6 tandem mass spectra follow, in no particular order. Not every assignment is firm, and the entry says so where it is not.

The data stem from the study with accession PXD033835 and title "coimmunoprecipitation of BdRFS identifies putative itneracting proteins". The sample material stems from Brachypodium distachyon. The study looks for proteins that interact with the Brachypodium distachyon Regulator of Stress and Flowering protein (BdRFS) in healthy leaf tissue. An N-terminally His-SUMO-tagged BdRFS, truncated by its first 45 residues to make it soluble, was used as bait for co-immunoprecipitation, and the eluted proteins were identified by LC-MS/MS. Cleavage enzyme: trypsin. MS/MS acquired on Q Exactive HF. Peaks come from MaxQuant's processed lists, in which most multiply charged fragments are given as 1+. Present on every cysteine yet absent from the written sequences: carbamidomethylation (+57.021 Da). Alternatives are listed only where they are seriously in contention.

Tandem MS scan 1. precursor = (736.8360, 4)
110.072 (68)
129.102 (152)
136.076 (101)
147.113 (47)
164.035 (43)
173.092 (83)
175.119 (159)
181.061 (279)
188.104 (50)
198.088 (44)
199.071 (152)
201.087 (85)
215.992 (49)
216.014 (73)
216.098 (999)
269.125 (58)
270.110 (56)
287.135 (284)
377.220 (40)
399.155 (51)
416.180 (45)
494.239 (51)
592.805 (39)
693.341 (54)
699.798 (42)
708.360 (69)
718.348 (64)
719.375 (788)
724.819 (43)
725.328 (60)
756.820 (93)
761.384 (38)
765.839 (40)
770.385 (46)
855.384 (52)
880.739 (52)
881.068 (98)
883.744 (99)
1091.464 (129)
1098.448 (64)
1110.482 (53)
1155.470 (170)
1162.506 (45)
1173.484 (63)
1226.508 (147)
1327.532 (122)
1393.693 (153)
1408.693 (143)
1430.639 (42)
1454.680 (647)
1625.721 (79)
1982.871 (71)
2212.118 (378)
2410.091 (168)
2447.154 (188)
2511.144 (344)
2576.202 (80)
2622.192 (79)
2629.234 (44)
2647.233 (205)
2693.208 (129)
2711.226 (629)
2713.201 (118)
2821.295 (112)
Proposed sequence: SQAETGEIKGHYLNATAGTCEEM[Oxidation]M[Oxidation]KR (confidence 60%)
Peak annotations:
y1 175.119
y6 855.384
y9 1173.484
b2 216.098
b3 287.135
b4 416.180
y8-H2O 1098.448
y9-H2O 1155.470
y10-H2O 1226.508
y11-H2O 1327.532
y12-H2O 2+ 699.798
y13-H2O 2+ 756.820
y14-H2O 1625.721
y17-H2O 1982.871
y21-H2O 2410.091
y22-H2O 2511.144
y24-H2O 2711.226
b2-H2O 198.088
b2-NH3 199.071
b3-H2O 269.125
b3-NH3 270.110
b4-NH3 399.155
a2 188.104
internal AT 173.092
internal AE 201.087
imm(H) 110.072
imm(Y) 136.076

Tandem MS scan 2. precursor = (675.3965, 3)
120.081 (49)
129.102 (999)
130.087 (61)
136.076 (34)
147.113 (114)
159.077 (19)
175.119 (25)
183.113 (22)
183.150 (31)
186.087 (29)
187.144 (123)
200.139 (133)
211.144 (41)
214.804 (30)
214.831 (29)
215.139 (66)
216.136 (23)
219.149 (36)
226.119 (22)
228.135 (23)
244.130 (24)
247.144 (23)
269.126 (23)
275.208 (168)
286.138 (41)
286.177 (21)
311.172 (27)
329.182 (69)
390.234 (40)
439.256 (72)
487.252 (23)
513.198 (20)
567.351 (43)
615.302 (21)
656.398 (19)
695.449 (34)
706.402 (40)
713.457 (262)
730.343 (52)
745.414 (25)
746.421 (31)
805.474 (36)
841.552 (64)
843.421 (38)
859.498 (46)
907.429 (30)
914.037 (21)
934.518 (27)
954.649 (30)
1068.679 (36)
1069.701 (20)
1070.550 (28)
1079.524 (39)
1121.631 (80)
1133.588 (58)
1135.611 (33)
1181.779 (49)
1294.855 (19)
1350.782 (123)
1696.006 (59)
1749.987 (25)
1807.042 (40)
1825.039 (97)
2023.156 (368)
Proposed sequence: AKESAQDILNLKPLIDKK (confidence 99%)
Peak annotations:
y1 147.113
y2 275.208
y3 390.234
y6 713.457
y7 841.552
y8 954.649
y9 1068.679
y10 1181.779
y11 1294.855
y15 1696.006
y16 1825.039
b2 200.139
b3 329.182
b5 487.252
b5 2+ 244.130
b6 615.302
b7 730.343
b8 843.421
b10 1070.550
b16 1749.987
y1-H2O 129.102
y1-NH3 130.087
y6-H2O 695.449
y16-H2O 1807.042
b2-NH3 183.113
b3-H2O 311.172
internal PLID 439.256
internal PLIDK 567.351

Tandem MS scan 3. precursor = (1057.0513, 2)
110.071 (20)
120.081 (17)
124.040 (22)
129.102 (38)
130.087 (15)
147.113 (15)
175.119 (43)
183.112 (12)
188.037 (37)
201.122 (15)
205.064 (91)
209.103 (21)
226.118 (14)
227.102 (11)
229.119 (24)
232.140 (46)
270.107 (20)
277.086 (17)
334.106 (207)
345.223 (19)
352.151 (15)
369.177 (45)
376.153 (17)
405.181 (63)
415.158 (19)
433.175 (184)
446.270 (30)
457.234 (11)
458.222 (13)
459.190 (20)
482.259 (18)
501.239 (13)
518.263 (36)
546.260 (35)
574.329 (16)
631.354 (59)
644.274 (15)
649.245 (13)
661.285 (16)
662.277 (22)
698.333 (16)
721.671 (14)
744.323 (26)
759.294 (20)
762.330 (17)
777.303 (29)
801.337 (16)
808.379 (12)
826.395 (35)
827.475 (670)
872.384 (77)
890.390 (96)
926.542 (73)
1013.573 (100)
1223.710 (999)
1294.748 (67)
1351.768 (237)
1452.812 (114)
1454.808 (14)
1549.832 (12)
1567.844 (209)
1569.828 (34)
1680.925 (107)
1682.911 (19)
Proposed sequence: GM[Oxidation]EVIDTGAPLSVPVGGATLGR (confidence 99%)
Peak annotations:
y1 175.119
y2 232.140
y3 345.223
y4 446.270
y6 574.329
y7 631.354
y9 827.475
y10 926.542
y11 1013.573
y13 1223.710
y14 1294.748
y15 1351.768
y16 1452.812
y17 1567.844
y18 1680.925
b2 205.064
b3 334.106
b4 433.175
b5 546.260
b6 661.285
b7 762.330
b9 890.390
y17-H2O 1549.832
b3-CH4SO 270.107
b4-CH4SO 369.177
b5-CH4SO 482.259
b7-CH4SO 698.333
b7-H2O 744.323
b8-H2O 801.337
b9-CH4SO 826.395
b9-H2O 872.384
a4 405.181
a5 518.263
internal LS-H2O 183.112
internal LS 201.122
internal GAP 226.118
internal EV 229.119
internal M[Oxidation]E 277.086
internal M[Oxidation]EV 376.153

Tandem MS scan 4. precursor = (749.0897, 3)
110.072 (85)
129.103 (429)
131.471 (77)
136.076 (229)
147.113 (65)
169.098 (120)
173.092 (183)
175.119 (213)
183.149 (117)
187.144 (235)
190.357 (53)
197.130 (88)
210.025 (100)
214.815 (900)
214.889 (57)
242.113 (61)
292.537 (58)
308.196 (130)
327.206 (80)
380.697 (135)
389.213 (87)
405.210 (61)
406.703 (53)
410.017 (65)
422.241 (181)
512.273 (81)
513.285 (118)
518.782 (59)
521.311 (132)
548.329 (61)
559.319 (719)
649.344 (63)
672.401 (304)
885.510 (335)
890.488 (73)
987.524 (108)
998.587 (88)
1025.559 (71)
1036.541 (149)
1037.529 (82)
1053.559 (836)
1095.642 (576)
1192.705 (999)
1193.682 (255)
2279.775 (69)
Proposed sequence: QLHNRQIYPPINVLPSLSR (confidence 99%)
Peak annotations:
y1 175.119
y5 559.319
y6 672.401
y8 885.510
y9 998.587
y10 1095.642
y10 2+ 548.329
y11 1192.705
b5 649.344
b6 2+ 389.213
b7 890.488
b8 1053.559
b6-NH3 2+ 380.697
b8-NH3 1036.541
a8 1025.559
internal PPI 308.196
internal QIY 405.210
internal PPIN 422.241
internal PPINV 521.311
imm(H) 110.072
imm(Y) 136.076

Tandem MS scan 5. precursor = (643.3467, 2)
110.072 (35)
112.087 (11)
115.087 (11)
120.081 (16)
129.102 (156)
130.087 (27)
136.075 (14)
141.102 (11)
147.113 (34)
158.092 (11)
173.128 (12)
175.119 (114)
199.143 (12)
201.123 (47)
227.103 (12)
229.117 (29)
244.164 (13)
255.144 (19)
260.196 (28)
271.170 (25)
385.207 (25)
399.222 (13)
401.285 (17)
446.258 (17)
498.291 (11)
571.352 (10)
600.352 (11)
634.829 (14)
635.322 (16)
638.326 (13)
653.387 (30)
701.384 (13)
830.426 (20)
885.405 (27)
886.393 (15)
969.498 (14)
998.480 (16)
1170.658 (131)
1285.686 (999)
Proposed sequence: DLAREGNEIIR (confidence 99%)
Peak annotations:
y1 175.119
y3 401.285
y6 701.384
y7 830.426
y10 1170.658
b2 229.117
b8 885.405
b9 998.480
y1-NH3 158.092
y2-NH3 271.170
y8-NH3 969.498
a2 201.123
precursor-NH3 2+ 634.829
precursor 1285.686
imm(R-NH3) 112.087

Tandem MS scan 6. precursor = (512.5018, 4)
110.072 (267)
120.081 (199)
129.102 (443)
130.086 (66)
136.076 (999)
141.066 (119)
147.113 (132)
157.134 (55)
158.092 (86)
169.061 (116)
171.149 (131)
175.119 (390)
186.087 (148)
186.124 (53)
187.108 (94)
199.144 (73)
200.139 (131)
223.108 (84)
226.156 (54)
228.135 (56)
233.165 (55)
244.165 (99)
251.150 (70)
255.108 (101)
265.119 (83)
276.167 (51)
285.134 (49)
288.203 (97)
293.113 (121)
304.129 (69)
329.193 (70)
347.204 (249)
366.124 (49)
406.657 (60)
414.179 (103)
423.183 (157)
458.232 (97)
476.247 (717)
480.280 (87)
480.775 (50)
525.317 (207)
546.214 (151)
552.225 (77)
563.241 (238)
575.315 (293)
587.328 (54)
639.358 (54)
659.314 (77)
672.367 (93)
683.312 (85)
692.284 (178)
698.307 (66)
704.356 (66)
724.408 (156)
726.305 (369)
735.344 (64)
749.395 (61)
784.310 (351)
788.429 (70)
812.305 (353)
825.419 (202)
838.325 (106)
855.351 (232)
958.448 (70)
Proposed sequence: ANSYSVHGAALGTNEVEATR (confidence 90%)
Peak annotations:
y1 175.119
y2 276.167
y3 347.204
y4 476.247
y5 575.315
y6 704.356
b2 186.087
y3-H2O 329.193
y4-H2O 458.232
b2-NH3 169.061
b3-H2O 255.108
a2 158.092
imm(H) 110.072
imm(Y) 136.076